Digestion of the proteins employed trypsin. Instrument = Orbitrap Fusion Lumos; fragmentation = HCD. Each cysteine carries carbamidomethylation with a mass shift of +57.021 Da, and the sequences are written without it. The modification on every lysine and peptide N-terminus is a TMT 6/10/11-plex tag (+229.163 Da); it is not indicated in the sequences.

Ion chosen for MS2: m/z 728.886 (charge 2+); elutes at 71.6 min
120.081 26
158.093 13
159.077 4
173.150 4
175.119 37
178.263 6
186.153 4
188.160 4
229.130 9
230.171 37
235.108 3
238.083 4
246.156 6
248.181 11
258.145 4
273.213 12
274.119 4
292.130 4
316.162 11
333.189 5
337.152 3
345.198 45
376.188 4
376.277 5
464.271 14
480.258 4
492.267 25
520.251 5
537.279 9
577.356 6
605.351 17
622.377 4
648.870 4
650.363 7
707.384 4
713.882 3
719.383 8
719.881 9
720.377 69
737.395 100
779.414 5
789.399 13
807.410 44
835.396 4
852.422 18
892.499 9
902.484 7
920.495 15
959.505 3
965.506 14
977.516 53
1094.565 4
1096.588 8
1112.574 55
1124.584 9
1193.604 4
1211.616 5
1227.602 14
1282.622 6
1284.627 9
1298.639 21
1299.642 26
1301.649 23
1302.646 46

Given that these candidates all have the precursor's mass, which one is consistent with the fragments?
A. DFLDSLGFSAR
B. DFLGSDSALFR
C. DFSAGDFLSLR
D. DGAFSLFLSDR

Select A (DFLDSLGFSAR). Matched b and y ion counts: 19 for A, 7 for B, 5 for C and 3 for D.

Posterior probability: 99%
What each peak is: 120.08 -> imm. F, 158.09 -> y1-NH3, 159.08 -> internal SA, 175.12 -> y1, 229.13 -> y2-NH3, 230.17 -> intact tag, 235.11 -> internal FS, 246.16 -> y2, 258.15 -> internal SLG, 274.12 -> internal GFS-H2O, 292.13 -> internal GFS, 316.16 -> y3-NH3, 333.19 -> y3, 345.20 -> b1, 376.19 -> internal FLD, 464.27 -> a2, 480.26 -> y4, 492.27 -> b2, 520.25 -> y5-NH3, 537.28 -> y5, 577.36 -> a3, 605.35 -> b3, 650.36 -> y6, 719.38 -> y7-H2O, 719.88 -> p-H2O++, 720.38 -> b4, 737.40 -> y7, 779.41 -> a5, 789.40 -> b5-H2O, 807.41 -> b5, 835.40 -> y8-NH3, 852.42 -> y8, 892.50 -> a6, 902.48 -> b6-H2O, 920.50 -> b6, 959.51 -> b7-H2O, 965.51 -> y9, 977.52 -> b7, 1094.57 -> y10-H2O, 1096.59 -> a8, 1112.57 -> y10, 1124.58 -> b8, 1193.60 -> b9-H2O, 1211.62 -> b9